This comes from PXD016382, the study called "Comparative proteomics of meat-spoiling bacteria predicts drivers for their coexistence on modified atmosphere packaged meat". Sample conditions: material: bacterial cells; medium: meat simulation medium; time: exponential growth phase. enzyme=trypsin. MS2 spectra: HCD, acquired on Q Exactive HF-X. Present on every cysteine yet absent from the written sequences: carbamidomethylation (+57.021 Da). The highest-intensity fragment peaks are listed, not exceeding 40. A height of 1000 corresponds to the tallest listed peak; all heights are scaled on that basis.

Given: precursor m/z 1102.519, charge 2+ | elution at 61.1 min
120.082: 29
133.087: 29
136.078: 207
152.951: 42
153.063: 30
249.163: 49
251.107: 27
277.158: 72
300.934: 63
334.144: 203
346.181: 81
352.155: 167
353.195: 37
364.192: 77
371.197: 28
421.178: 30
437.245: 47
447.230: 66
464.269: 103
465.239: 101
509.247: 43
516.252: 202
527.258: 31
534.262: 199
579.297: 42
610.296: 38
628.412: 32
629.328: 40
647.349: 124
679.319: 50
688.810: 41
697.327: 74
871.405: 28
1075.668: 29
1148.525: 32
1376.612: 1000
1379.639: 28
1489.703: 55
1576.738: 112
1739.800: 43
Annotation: {"464.269": "y4", "579.297": "y5", "871.405": "y7", "1148.525": "y9", "1376.612": "y11", "688.810": "y11++", "1489.703": "y12", "1576.738": "y13", "1739.800": "y14", "352.155": "b3", "465.239": "b4", "334.144": "b3-H2O", "447.230": "b4-H2O", "610.296": "b5-H2O", "697.327": "b6-H2O", "437.245": "a4", "249.163": "YL-CO internal", "251.107": "SY internal", "277.158": "YL internal", "346.181": "SYL-H2O internal", "364.192": "SYL internal", "527.258": "SYLY internal", "120.082": "immonium F", "136.078": "immonium Y"}
Leading candidate: TSYLYSIPMNYYEDFAAR
Match confidence: 90%
Could also be: -
Explained intensity: 73%; Bonds covered: 9 of 17; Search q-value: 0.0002; Source protein: Acetate kinase (ackA, A0AAW9K028); Residues: 157-174; Observed mass: 2203.023 Da